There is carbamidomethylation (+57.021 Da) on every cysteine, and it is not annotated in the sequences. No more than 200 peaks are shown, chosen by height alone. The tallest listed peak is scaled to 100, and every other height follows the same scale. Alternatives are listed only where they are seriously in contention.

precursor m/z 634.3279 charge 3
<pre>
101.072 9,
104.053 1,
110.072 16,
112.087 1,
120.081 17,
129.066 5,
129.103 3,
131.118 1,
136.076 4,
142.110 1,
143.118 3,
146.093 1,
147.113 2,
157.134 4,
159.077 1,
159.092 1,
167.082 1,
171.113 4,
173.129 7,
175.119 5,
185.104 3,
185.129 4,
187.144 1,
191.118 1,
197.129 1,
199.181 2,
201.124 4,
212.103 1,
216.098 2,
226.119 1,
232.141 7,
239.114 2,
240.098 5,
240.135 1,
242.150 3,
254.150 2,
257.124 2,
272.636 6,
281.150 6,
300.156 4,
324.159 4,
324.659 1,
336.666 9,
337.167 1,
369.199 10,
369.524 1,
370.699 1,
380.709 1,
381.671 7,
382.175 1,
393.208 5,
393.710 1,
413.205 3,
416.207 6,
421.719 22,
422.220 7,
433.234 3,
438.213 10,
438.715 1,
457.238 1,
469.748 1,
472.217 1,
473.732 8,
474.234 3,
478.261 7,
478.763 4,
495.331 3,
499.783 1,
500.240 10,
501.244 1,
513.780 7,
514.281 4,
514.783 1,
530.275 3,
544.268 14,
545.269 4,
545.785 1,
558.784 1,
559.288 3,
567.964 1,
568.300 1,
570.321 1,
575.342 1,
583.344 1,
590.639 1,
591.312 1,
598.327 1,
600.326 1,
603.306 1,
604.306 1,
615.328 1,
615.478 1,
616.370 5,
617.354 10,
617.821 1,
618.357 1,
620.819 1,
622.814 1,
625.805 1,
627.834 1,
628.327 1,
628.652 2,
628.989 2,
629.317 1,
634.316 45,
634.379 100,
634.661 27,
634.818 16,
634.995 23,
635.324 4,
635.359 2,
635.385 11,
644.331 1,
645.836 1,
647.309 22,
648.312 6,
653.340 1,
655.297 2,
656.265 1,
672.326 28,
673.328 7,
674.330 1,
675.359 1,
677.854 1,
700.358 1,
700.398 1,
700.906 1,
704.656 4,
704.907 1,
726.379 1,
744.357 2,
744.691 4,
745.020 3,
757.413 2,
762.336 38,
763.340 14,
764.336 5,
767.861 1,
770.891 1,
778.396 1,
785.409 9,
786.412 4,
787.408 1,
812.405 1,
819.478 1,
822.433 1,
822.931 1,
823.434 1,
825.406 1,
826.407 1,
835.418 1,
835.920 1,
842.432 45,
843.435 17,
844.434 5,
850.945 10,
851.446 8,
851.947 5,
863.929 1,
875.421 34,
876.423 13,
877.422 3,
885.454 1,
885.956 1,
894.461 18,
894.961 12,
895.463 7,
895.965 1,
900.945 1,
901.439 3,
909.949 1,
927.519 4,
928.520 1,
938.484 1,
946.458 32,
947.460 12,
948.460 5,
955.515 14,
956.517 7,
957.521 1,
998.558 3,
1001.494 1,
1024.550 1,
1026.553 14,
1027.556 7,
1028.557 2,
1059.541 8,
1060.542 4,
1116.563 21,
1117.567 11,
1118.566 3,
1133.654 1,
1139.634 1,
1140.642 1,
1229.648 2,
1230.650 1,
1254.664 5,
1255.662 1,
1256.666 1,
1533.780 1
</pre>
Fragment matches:
y(1) +R	175.119
y(2) +G	232.141
y(3) +H	369.199
y(3)²⁺	185.104
y(4) +M	500.240
y(5) +F	647.309
y(5)²⁺	324.159
y(6) +D	762.336
y(6)²⁺	381.671
y(7) +L	875.421
y(7)²⁺	438.213
y(8) +A	946.458
y(8)²⁺	473.732
y(9) +L	1059.541
y(9)²⁺	530.275
y(10) +G	1116.563
y(10)²⁺	558.784
y(11) +L	1229.648
y(11)²⁺	615.328
b(3) +RCV	416.207
b(4) +Q	544.268
b(4)²⁺	272.636
b(5) +Q	672.326
b(5)²⁺	336.666
b(6) +L	785.409
b(6)²⁺	393.208
b(7) +G	842.432
b(7)²⁺	421.719
b(8) +L	955.515
b(8)²⁺	478.261
b(9) +A	1026.553
b(9)²⁺	513.780
b(10) +L	1139.634
b(10)²⁺	570.321
b(11) +D	1254.664
b(11)²⁺	627.834
b(14)²⁺ +FMH	835.418
b(15)²⁺ +G	863.929
b(5)-NH3	655.297
b(7)-NH3	825.406
b(7)-NH3²⁺	413.205
b(8)-NH3	938.484
b(8)-NH3²⁺	469.748
a(5)	644.331
a(6)	757.413
a(8)	927.519
a(9)	998.558
prec-H2O³⁺	628.327
prec-NH3³⁺	628.652
int. LG-CO	143.118
int. LA-CO	157.134
int. LG	171.113
int. LA	185.129
int. QL	242.150
int. QQ	257.124
int. ALD	300.156
imm(Q)	101.072
imm(M)	104.053
imm(H)	110.072
imm(R-NH3)	112.087
imm(F)	120.081
y(5)²⁺ isotope	324.659
b(5)²⁺ isotope	337.167
y(6)²⁺ isotope	382.175
b(6)²⁺ isotope	393.710
b(7)²⁺ isotope	422.220
y(7)²⁺ isotope	438.715
y(8)²⁺ isotope	474.234
b(8)²⁺ isotope	478.763
y(4) isotope	501.244
b(9)²⁺ isotope	514.281
b(9)²⁺ 2nd isotope	514.783
b(4) isotope	545.269
prec-NH3³⁺ isotope	628.989
y(5) isotope	648.312
b(5) isotope	673.328
b(5) 2nd isotope	674.330
y(6) isotope	763.340
y(6) 2nd isotope	764.336
b(6) isotope	786.412
b(7)-NH3 isotope	826.407
b(14)²⁺ isotope	835.920
b(7) isotope	843.435
b(7) 2nd isotope	844.434
y(7) isotope	876.423
y(7) 2nd isotope	877.422
a(8) isotope	928.520
y(8) isotope	947.460
y(8) 2nd isotope	948.460
b(8) isotope	956.517
b(8) 2nd isotope	957.521
b(9) isotope	1027.556
b(9) 2nd isotope	1028.557
y(9) isotope	1060.542
y(10) isotope	1117.567
y(10) 2nd isotope	1118.566
b(10) isotope	1140.642
y(11) isotope	1230.650
b(11) isotope	1255.662
b(11) 2nd isotope	1256.666
Sequence: RCVQQLGLALDFMHGR, almost certain, 99%
Modifications: only the fixed ones; Explained intensity: 61%; Measured neutral mass: 1899.962 Da; Residues whose order the peaks leave open: R1-V3

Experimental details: Species: Homo sapiens. Recorded for this sample: strain: U2OS; material: cells; method: Q Exactive HF; fraction: F6. The protease here was trypsin. The fragments were produced by HCD.